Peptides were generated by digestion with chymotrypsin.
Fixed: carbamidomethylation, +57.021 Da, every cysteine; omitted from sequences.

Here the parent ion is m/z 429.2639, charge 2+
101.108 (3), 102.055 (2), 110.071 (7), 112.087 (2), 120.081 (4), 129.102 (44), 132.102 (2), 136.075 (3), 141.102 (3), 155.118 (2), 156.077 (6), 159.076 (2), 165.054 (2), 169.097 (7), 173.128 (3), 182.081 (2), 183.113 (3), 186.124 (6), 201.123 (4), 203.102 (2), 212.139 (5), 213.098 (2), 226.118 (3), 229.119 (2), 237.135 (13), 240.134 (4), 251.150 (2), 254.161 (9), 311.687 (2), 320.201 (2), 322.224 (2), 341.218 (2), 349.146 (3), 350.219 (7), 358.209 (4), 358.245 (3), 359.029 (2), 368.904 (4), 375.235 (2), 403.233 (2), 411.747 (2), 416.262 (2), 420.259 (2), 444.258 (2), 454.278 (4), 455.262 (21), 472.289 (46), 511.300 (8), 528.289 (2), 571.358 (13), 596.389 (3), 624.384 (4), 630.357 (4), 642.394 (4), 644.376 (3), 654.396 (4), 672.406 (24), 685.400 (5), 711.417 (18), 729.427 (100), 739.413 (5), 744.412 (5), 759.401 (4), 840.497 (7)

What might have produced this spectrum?
KGTVPRLS (confidence 0.99)

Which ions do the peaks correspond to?
101.108,a1
112.087,R-NH3 immonium
159.076,internal GT
169.097,b2-NH3
186.124,b2
201.123,y2-H2O
254.161,internal PR
311.687,b6-NH3²⁺
320.201,b6²⁺
358.209,y3-NH3
375.235,y3
420.259,precursor-H2O²⁺
454.278,y4-H2O
455.262,y4-NH3
472.289,y4
571.358,y5
654.396,y6-H2O
672.406,y6
711.417,y7-H2O
729.427,y7

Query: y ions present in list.
y3, y4, y5, y6 and y7.

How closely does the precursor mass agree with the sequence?
The theoretical value, m/z 429.2638, yields a relative error of +0.2 ppm.